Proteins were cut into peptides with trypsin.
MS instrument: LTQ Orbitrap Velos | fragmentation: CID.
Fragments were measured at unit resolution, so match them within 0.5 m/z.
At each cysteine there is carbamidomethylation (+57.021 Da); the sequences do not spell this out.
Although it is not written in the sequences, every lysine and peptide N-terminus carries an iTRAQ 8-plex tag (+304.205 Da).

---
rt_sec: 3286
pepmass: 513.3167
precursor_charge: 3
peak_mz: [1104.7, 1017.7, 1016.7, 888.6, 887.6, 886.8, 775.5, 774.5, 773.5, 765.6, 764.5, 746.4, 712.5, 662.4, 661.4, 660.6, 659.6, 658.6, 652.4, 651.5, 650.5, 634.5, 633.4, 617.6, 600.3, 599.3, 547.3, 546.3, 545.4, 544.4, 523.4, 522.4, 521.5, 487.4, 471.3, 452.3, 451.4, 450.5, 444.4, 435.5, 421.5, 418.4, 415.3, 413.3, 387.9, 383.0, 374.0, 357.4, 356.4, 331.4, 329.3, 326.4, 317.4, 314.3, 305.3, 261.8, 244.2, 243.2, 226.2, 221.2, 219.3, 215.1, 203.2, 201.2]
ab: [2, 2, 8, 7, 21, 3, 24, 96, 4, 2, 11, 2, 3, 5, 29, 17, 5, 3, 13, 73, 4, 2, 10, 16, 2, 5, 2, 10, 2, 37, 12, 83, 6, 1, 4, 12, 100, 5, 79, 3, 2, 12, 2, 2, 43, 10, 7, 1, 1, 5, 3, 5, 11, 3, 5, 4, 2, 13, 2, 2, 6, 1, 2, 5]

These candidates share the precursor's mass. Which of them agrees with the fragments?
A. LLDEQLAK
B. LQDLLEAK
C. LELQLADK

Pick B, LQDLLEAK.

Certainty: confident, 99%
Ions assigned: {"226.2": "y1++", "261.8": "y2++", "326.4": "y3++", "374.0": "y4-H2O++", "383.0": "y4++", "387.9": "b4++", "418.4": "b1", "444.4": "b5++", "451.4": "y1", "452.3": "y1 isotope", "522.4": "y2", "523.4": "y2 isotope", "544.4": "b7++", "546.3": "b2", "547.3": "b2 isotope", "633.4": "a3 or y3-H2O", "651.5": "y3", "652.4": "y3 isotope", "661.4": "b3", "662.4": "b3 isotope", "764.5": "y4", "765.6": "y4 isotope", "774.5": "b4", "775.5": "b4 isotope", "887.6": "b5", "888.6": "b5 isotope", "1016.7": "b6", "1017.7": "b6 isotope"}